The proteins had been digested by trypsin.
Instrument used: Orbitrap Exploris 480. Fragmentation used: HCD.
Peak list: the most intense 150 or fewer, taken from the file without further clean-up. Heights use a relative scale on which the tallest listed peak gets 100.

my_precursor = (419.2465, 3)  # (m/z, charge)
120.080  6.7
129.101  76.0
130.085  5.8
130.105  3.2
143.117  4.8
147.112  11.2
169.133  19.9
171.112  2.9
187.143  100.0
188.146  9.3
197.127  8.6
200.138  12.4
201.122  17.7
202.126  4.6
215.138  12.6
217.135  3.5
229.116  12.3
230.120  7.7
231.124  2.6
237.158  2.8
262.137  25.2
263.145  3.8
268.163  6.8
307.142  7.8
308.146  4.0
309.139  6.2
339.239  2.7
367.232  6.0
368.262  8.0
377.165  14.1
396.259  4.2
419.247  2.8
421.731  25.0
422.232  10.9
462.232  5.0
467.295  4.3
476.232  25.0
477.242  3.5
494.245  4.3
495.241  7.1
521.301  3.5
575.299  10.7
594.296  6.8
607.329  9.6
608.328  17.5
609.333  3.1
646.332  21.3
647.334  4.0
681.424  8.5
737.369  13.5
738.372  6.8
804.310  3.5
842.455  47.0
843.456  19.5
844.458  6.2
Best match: TIAKPVAVVDDK 0.99
Elemental formula: C56H98N14O18
Bond coverage: 8 of 11
Neutral mass: 1254.718 Da
Stretches of unproven order: T1-I2, A3-K4, P5-V6
Explained peaks:
m/z 147.112: y1
m/z 262.137: y2
m/z 377.165: y3
m/z 476.232: y4
m/z 575.299: y5
m/z 646.332: y6
m/z 842.455: y8
m/z 421.731: y8 2+
m/z 521.301: y10 2+
m/z 215.138: b2
m/z 681.424: b7
m/z 129.101: y1-H2O
m/z 130.085: y1-NH3
m/z 197.127: b2-H2O
m/z 268.163: b3-H2O
m/z 396.259: b4-H2O
m/z 187.143: a2
m/z 143.117: internal VA-CO
m/z 171.112: internal VA
m/z 200.138: internal AK
m/z 367.232: internal PVAV
m/z 130.105: y1-H2O iso1
m/z 188.146: a2 iso1
m/z 422.232: y8 2+ iso1
m/z 647.334: y6 iso1
m/z 843.456: y8 iso1
m/z 844.458: y8 iso2